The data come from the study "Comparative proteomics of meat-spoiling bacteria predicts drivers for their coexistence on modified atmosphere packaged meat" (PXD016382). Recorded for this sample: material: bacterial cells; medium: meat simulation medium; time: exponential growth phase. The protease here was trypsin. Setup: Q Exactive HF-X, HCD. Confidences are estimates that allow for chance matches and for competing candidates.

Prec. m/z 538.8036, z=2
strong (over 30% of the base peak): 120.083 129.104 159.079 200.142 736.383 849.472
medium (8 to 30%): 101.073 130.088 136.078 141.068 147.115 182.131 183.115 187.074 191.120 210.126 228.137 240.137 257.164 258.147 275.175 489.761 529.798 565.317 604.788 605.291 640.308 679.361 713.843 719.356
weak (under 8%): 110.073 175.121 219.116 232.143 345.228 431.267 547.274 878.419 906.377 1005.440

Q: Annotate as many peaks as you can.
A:
a1 101.073
immonium Y 136.078
y1 175.121
a2 200.142
b2-H2O 210.126
b2 228.137
y2 232.143
y3 345.228
precursor-H2O^2+ 529.798
y5 565.317
y6 679.361
y7-NH3 719.356
y7 736.383
y8 849.472

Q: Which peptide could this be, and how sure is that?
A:
1) QVIGNGYLGR: 99%

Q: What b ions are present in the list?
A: b2.

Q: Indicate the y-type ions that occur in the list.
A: y1, y2, y3, y5, y6, y7 and y8.

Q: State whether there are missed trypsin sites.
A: No.

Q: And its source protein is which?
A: Aerobic energy metabolism (C122C_1226, A0A9Q3SYN5, Leuconostoc gasicomitatum), residues 138 to 147.